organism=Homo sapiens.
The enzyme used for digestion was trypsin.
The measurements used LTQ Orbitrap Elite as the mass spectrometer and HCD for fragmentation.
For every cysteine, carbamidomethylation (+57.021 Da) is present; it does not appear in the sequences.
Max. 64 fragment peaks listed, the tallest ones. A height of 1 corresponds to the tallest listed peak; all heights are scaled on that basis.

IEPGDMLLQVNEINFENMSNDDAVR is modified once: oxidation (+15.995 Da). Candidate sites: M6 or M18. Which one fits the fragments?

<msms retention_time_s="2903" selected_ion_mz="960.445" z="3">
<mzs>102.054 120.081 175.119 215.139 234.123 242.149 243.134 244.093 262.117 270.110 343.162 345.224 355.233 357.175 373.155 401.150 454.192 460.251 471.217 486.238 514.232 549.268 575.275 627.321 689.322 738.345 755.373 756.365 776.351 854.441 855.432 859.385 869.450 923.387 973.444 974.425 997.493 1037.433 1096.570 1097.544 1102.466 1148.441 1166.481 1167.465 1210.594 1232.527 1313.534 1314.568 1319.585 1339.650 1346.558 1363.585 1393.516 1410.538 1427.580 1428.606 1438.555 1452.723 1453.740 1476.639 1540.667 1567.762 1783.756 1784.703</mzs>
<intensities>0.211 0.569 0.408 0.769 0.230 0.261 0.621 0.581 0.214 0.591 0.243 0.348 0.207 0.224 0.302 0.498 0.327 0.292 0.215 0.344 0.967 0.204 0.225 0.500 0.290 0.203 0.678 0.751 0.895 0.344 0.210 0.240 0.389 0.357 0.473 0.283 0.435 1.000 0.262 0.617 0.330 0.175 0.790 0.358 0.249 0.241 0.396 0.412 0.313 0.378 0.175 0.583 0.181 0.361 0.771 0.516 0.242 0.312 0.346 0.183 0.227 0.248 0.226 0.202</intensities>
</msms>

The modified residue is M18: IEPGDMLLQVNEINFENM[Oxidation]SNDDAVR. It is M18, and not M6, that fits y9 at 1037.433, y10 at 1166.481 and y12 at 1427.580.

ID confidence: very strong, 99%
Fragment assignments:
175.12 y1
345.22 y3
460.25 y4
575.28 y5
689.32 y6
776.35 y7
923.39 y8
1037.43 y9
1166.48 y10
1313.53 y11
1427.58 y12
1540.67 y13
1783.76 y15
243.13 b2
756.37 b7
869.45 b8
997.49 b9
1096.57 b10
1210.59 b11
1339.65 b12
1452.72 b13
859.39 y8-CH4SO
1363.59 y12-CH4SO
1410.54 y12-NH3
738.35 b7-H2O
215.14 a2
234.12 internal-NF-CO
242.15 internal-LQ
244.09 internal-NE
262.12 internal-NF
270.11 internal-PGD
343.16 internal-VNE
355.23 internal-LLQ
357.18 internal-NEI
401.15 internal-PGDM
471.22 internal-QVNE
514.23 internal-PGDML
102.05 Imm-E
120.08 Imm-F